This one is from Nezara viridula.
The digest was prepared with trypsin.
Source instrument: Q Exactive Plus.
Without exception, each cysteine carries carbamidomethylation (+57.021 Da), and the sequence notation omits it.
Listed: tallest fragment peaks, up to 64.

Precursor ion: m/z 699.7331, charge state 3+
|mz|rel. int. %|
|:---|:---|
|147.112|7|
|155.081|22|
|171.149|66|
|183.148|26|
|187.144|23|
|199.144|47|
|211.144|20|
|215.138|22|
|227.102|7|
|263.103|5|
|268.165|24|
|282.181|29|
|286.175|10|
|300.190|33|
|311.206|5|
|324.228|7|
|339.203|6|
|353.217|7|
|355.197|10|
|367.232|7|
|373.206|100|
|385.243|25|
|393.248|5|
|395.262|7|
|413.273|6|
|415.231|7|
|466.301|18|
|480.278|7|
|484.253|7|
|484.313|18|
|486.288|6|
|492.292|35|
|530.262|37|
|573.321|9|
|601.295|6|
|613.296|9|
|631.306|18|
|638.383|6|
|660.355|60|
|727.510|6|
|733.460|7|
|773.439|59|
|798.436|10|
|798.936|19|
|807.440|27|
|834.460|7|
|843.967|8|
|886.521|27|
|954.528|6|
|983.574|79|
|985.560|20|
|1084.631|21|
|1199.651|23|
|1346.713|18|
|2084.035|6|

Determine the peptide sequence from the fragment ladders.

Since the precursor at m/z 699.7331 has charge 3+, its neutral mass is 2096.177 Da.

Stepping through the y ions from the C-terminus, beginning from water plus a proton (19.018):
y1 147.112: +128.094 = K
y3 373.206: +226.094 = a gap, perhaps E + P
y4 486.288: +113.082 = L/I
y5 573.321: +87.033 = S
y6 660.355: +87.034 = S
y7 773.439: +113.084 = L/I
y8 886.521: +113.082 = L/I
y9 983.574: +97.053 = P
y10 1084.631: +101.057 = T
y11 1199.651: +115.020 = D
y12 1346.713: +147.062 = F
Gap from the last y ion to MH+: 750.47 = a stretch that the mass alone does not identify

For the b series, read from the N-terminus and start from a proton (1.007):
b2 199.144: +198.137 = tentatively V + V
b3 300.190: +101.046 = T
b4 413.273: +113.083 = L/I
b5 484.313: +71.040 = A
b7 638.383: +154.070 = a gap, perhaps G + P

The complement of y 1346.713 lies 113.10 from b 638.383: L/I

Together the steps give <gap 198.137>TLA<gap 154.070>LFDTPLLSSL<gap 226.094>K, with each open stretch written as its mass. L stands for leucine or isoleucine, which have the same mass.

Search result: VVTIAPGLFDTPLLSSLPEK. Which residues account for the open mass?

198.137 = VV (calculated 198.137)
154.070 = PG (calculated 154.074)
226.094 = PE (calculated 226.095)
Peptide mass: 2096.177 Da (calculated).

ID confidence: almost certain
Peaks accounted for: 147.112 (y1) | 155.081 (PG internal) | 171.149 (a2) | 183.148 (PL-CO internal) | 187.144 (TI-CO internal) | 199.144 (b2) | 211.144 (PL internal) | 215.138 (TI internal) | 227.102 (PE internal) | 263.103 (FD internal) | 268.165 (PGL internal) | 282.181 (b3-H2O) | 286.175 (TIA internal) | 300.190 (b3) | 324.228 (PLL internal) | 339.203 (IAPG internal) | 355.197 (y3-H2O) | 373.206 (y3) | 385.243 (VTIA internal) | 395.262 (b4-H2O) | 413.273 (b4) | 415.231 (PGLF internal) | 466.301 (b5-H2O) | 484.313 (b5) | 486.288 (y4) | 492.292 (y9^2) | 530.262 (PGLFD internal) | 573.321 (y5) | 631.306 (PGLFDT internal) | 638.383 (b7) | 660.355 (y6) | 733.460 (b8-H2O) | 773.439 (y7) | 798.436 (y15-H2O^2) | 798.936 (y15-NH3^2) | 807.440 (y15^2) | 886.521 (y8) | 983.574 (y9) | 1084.631 (y10) | 1199.651 (y11) | 1346.713 (y12)